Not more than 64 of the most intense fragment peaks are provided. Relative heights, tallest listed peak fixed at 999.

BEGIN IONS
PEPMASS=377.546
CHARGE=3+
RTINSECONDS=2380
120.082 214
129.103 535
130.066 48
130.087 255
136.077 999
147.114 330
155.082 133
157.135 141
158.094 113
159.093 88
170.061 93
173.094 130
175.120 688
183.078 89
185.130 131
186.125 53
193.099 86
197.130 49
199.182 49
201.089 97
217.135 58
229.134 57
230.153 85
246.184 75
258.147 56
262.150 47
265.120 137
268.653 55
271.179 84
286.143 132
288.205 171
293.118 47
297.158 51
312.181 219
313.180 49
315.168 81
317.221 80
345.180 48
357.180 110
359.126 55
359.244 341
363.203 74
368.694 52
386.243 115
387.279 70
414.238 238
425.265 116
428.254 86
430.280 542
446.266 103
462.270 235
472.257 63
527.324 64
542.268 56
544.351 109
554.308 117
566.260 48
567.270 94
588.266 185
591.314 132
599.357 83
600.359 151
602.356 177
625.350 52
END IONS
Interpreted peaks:
y1	175.120
y2	288.205
y3	359.244
y4	430.280
b2	230.153
b3	345.180
b3^2	173.094
b5	588.266
y1-17	158.094
y2-17	271.179
int QDL	357.180
Call: TKDQDLAAIR
Conf.: 0.99
Chemical formula: C47H83N15O17
Matched intensity: 27%
Bond coverage: 7 of 9
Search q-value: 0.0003
Protein match: Cellular retinaldehyde-binding protein (732889, Q1HQ95)
Residues: 29-38
Order not shown by the fragments: T1-K2, Q4-D5

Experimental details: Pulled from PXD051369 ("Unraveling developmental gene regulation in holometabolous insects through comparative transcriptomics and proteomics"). Organism: Bombyx mori. Conditions of this sample: material: whole animal; time: egg, freshly laid (white); stage: egg. Proteins were subjected to digestion with trypsin. Fragmentation was carried out by HCD, with Orbitrap Exploris 480 as the instrument.